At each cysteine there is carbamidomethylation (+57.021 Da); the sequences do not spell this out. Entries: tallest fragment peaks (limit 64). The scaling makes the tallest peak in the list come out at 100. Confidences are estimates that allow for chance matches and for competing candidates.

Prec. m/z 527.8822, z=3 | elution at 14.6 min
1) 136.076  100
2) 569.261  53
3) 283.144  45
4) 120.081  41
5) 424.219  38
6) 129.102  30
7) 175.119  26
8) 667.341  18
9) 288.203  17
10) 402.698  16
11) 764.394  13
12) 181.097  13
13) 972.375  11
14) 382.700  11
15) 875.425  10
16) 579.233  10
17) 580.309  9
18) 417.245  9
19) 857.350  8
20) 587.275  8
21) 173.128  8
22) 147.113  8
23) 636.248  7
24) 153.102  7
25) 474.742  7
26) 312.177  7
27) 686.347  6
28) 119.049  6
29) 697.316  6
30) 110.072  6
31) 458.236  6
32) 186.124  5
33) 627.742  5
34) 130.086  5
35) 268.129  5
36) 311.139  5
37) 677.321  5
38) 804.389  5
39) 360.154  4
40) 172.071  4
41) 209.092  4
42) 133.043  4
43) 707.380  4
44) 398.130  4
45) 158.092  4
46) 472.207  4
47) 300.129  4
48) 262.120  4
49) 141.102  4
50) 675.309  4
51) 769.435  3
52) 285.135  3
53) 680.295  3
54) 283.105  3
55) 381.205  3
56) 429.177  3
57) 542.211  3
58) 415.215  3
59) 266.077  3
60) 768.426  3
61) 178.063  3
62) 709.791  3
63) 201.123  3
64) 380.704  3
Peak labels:
mz,ion
110.072,H immonium
120.081,F immonium
133.043,C(cam) immonium
136.076,Y immonium
158.092,y1-NH3
172.071,int(NG)
175.119,y1
262.120,int(FN)
283.144,a2
285.135,y4++
300.129,int(NGQ)
311.139,b2
312.177,y2
429.177,y6++
472.207,y3
542.211,y8-NH3++
569.261,y4
579.233,y9++
627.742,y10-NH3++
636.248,y10++
680.295,y5-NH3
697.316,y5
709.791,y11++
857.350,y6
972.375,y7
Likeliest peptide: YFNGQDCQPCHR, 99%
Formula: C65H92N22O21S2
Error: -0.1 ppm
Matched intensity: 54%
Cleavages seen: 10 of 11
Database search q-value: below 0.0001
Source protein: Proprotein convertase subtilisin/kexin type 5 (PCSK5, Q92824)
Residues: 776-787
Species: Homo sapiens
Precursor neutral mass: 1580.625 Da
Residues whose order the peaks leave open: G4-Q5

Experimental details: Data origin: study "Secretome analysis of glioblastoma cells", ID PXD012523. In terms of species, the sample is from Homo sapiens. The sample: strain: LN308 glioblastoma cell line; material: conditioned medium (secretome); medium: serum-free DMEM; extract: ethanol-precipitated proteins, tryptic digest. Digestion was done with trypsin. Measured on Q Exactive (HCD).